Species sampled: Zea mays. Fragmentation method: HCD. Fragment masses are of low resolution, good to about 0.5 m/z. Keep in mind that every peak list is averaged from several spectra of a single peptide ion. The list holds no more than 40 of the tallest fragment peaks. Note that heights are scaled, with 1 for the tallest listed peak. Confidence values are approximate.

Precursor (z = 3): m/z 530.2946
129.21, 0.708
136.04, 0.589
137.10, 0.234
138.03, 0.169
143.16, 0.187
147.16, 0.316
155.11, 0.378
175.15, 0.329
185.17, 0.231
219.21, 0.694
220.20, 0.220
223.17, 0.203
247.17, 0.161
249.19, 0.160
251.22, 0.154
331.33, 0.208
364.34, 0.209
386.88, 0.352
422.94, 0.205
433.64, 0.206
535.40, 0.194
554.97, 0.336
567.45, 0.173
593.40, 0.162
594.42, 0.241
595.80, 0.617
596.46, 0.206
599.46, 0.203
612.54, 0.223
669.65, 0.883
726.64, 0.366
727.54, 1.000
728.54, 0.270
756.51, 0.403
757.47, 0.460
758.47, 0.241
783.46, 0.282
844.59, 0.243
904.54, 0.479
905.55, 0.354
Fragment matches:
- y1, 147.16
- y6, 727.54
- y6 2+, 364.34
- b2, 247.17
- y1-H2O, 129.21
- b8-H2O 2+, 422.94
- a2, 219.21
- y6 iso1, 728.54
Peptide matches:
#1 FVIDNSSVPVVERK [weak]